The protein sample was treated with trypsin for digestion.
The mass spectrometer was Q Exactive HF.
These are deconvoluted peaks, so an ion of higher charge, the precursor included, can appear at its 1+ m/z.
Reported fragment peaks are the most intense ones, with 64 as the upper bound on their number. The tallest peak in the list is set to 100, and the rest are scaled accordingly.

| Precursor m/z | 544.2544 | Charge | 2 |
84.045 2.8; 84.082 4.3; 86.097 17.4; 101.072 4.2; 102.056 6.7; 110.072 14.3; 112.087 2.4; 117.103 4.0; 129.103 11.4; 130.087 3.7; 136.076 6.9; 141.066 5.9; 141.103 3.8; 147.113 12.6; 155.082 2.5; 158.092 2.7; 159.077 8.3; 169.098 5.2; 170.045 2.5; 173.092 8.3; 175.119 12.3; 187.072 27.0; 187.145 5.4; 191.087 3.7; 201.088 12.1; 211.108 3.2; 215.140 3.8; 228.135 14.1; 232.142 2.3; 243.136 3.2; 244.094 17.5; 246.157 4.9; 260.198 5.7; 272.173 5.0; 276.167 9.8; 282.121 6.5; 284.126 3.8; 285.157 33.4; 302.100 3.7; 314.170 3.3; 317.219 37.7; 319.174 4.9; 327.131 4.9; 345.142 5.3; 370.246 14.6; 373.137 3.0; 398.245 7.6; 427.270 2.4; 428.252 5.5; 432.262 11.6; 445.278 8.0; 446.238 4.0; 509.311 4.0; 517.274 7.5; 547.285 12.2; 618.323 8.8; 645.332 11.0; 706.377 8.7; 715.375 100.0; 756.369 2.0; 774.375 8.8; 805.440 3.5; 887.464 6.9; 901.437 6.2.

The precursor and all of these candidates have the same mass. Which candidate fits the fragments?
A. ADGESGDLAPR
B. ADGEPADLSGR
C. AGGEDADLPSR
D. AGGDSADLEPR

Choice B, ADGEPADLSGR. Matched ions (b and y): 7 for A, 11 for B, 1 for C and 2 for D.

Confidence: confident, 99%
Peak identities: 84.045 imm. E-H2O, 86.097 imm. L/I, 102.056 imm. E, 112.087 imm. R-NH3, 158.092 y1-NH3, 159.077 a2, 175.119 y1, 187.072 b2, 232.142 y2, 244.094 b3, 284.126 internal GEP, 302.100 internal DGE, 319.174 y3, 345.142 a4, 373.137 b4, 432.262 y4, 547.285 y5, 618.323 y6, 715.375 y7, 901.437 y9